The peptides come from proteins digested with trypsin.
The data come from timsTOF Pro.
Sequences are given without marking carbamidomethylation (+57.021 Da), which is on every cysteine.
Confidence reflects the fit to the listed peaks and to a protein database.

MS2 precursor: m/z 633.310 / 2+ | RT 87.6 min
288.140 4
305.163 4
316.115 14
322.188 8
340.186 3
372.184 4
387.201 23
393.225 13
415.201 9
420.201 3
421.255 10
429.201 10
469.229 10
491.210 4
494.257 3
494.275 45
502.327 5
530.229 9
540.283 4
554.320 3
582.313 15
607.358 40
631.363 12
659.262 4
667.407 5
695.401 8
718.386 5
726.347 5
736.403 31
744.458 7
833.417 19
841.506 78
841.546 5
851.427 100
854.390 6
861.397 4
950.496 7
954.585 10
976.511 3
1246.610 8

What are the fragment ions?
a3 (288.140), y2-NH3 (305.163), y2 (322.188), a4 (387.201), y3 (393.225), b4 (415.201), y4 (494.275), b5 (530.229), y9-H2O(2+) (540.283), y5 (607.358), b6 (659.262), y6-H2O (718.386), y6 (736.403), y7-H2O (833.417), y7 (851.427), y8 (950.496)

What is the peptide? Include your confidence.
1. (pyro)-QGFVDELTAFR, probability 0.99